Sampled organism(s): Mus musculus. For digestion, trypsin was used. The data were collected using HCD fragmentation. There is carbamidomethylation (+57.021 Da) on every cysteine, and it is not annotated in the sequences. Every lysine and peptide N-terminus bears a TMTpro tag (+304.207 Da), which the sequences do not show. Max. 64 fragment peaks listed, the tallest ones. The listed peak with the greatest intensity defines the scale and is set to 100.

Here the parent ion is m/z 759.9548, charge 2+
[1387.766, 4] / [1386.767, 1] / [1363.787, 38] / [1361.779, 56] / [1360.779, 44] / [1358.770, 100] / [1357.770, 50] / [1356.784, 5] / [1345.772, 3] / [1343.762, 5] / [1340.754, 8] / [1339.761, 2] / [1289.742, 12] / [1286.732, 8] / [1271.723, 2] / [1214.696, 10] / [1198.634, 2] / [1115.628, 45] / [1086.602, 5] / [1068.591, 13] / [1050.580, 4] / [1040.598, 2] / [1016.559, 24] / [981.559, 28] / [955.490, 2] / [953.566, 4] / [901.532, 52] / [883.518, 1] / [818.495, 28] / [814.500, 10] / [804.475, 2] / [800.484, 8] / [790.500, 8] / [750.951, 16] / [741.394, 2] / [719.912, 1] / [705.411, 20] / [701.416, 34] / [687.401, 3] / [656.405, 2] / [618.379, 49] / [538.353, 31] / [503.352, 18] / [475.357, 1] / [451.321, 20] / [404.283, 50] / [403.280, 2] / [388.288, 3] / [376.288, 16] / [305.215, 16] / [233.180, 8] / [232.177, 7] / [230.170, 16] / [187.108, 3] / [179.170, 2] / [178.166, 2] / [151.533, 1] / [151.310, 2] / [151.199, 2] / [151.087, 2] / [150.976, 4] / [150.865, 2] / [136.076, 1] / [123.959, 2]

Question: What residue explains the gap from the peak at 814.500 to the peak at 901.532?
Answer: For a gap of 87.032, the match is serine (S), with residue mass 87.032.

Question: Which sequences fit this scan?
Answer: VVDSLYSK
Posterior probability: 0.99

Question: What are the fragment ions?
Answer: imm. Y = 136.076; cleaved tag = 305.215; a1 = 376.288; b1 = 404.283; y1 = 451.321; a2 = 475.357; b2 = 503.352; y2 = 538.353; b3 = 618.379; b4-H2O = 687.401; y3 = 701.416; b4 = 705.411; precursor-H2O++ = 750.951; a5 = 790.500; b5-H2O = 800.484; y4 = 814.500; b5 = 818.495; y5-H2O = 883.518; y5 = 901.532; a6 = 953.566; b6 = 981.559; y6 = 1016.559; a7 = 1040.598; b7-H2O = 1050.580; b7 = 1068.591; y7 = 1115.628

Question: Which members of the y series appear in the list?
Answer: y1, y2, y3, y4, y5, y6 and y7.

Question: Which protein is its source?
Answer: 26S proteasome non-ATPase regulatory subunit 11 (Psmd11, Q8BG32), residues 410 to 417.